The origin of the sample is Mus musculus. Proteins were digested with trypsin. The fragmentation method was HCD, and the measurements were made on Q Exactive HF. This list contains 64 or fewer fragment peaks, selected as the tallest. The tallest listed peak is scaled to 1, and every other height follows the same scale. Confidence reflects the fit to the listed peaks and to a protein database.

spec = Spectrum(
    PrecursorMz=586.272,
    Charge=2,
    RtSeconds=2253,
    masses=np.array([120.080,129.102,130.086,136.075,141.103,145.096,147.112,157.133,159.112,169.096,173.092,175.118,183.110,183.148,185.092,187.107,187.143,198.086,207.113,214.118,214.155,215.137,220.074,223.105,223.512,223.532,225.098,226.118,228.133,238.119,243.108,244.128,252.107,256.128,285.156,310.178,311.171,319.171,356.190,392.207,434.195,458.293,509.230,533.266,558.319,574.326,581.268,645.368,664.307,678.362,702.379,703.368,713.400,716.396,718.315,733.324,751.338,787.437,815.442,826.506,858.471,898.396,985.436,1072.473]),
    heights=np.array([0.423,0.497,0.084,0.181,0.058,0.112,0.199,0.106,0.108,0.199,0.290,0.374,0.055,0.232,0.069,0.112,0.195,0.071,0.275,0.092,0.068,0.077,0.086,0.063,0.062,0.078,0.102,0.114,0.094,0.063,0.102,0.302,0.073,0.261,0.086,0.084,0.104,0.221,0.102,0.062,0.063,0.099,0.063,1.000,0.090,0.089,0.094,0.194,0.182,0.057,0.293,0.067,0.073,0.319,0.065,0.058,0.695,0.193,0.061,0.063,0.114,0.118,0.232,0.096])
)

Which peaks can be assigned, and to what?
533.266 is y5, 751.338 is y7, 120.080 is immonium F, 175.118 is y1, 256.128 is b3-H2O, 985.436 is y9, 169.096 is b2-H2O, 664.307 is y6, 187.107 is b2, 159.112 is a2, 1072.473 is y10, 718.315 is b7-H2O, 733.324 is y7-H2O

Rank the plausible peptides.
- VSSFSMPSSSR (prob. 99%)
Probably co-isolated: TAAAAAAAAAAVSR [z=2] - 173.092 is b2, 244.128 is b3, 574.326 is y6, 645.368 is y7, 787.437 is y9, 858.471 is y10